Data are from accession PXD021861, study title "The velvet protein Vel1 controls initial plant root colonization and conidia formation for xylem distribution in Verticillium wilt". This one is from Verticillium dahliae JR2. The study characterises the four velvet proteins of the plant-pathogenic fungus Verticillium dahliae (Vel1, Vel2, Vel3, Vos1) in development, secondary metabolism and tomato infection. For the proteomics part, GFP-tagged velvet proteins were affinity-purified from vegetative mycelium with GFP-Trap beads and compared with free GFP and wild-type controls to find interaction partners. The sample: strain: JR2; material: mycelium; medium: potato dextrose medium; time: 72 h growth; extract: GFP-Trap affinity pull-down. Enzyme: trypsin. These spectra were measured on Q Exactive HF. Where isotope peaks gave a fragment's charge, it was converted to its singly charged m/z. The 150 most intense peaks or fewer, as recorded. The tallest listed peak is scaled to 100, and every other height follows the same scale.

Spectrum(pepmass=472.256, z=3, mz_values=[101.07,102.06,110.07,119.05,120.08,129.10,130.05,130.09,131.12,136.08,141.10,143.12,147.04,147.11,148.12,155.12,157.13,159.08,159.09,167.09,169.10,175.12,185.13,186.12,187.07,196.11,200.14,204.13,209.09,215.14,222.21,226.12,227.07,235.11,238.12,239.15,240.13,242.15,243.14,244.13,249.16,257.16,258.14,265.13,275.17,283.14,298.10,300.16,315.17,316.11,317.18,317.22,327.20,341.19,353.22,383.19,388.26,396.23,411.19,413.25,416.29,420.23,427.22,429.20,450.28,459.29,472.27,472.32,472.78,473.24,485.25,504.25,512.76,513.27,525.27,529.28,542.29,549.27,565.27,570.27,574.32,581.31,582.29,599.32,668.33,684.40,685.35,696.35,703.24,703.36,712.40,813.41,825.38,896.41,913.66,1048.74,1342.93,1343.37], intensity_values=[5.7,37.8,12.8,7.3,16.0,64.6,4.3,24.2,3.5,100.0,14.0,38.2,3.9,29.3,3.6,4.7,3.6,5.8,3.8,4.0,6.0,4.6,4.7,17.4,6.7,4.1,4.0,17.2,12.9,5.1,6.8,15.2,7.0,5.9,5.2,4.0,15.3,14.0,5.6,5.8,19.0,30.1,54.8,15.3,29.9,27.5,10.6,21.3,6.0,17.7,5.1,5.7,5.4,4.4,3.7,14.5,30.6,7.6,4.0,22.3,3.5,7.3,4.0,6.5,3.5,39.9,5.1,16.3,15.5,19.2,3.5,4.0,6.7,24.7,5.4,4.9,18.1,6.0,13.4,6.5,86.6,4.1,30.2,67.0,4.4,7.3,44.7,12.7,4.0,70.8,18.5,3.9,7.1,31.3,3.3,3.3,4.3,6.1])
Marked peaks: 147.11 y1 +K; 275.17 y2 +Q; 388.26 y3 +L; 459.29 y4 +A; 574.32 y5 +D; 703.36 y6 +E; 413.25 b3 +[+57.0215]-NKL; 542.29 b4 +E; 599.32 b5 +G; 300.16 b5^2+; 712.40 b6 +L; 129.10 y1-H2O; 130.09 y1-NH3; 257.16 y2-H2O; 258.14 y2-NH3; 685.35 y6-H2O; 283.14 b2-NH3; 396.23 b3-NH3; 525.27 b4-NH3; 581.31 b5-H2O; 582.29 b5-NH3; 684.40 a6; 157.13 int AL-CO; 159.08 int EG-CO; 185.13 int AL; 187.07 int EG; 215.14 int LE-CO; 242.15 int LQ; 243.14 int LE; 298.10 int EDA-H2O; 316.11 int EDA; 429.20 int EGLE; 101.07 Q immonium; 102.06 E immonium; 148.12 y1 13C
Proposed sequence: [+57.0215]-NKLEGLEDALQK (likely)